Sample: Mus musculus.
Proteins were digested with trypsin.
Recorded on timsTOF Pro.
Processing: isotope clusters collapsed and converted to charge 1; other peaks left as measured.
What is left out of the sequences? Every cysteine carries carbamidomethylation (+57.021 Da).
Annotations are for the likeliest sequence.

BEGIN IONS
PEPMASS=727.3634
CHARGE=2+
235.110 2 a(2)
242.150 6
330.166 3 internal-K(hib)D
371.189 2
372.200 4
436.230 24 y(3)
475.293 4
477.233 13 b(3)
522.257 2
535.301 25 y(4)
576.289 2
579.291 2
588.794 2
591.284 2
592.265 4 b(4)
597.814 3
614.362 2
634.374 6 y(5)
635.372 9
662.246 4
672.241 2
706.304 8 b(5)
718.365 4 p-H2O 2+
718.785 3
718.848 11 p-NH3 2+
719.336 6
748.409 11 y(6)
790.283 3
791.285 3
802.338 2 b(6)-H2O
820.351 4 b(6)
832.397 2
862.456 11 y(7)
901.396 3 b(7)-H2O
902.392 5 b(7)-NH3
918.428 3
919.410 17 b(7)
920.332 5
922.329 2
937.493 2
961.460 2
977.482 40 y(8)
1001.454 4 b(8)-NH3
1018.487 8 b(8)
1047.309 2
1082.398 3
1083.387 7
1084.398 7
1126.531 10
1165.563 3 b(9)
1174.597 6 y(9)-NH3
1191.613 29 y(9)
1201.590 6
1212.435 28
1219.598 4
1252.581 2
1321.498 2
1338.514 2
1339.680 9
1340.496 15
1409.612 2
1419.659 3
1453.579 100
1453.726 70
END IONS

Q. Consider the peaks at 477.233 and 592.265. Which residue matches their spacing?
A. A gap of 115.032 fits aspartate (D), residue mass 115.027.

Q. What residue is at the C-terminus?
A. R, arginine.

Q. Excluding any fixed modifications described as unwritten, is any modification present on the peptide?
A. Yes. Modification(s): hydroxyisobutyrylation on K3.

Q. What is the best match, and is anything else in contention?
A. DFK(hib)DNNVVFNR
Probability correct: 0.90

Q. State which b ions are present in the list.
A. b3, b4, b5, b6, b7, b8 and b9.

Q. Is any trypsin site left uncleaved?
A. Missed sites: 0.

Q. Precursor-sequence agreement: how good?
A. Using the theoretical m/z of 727.3571, one obtains an error of +8.6 ppm.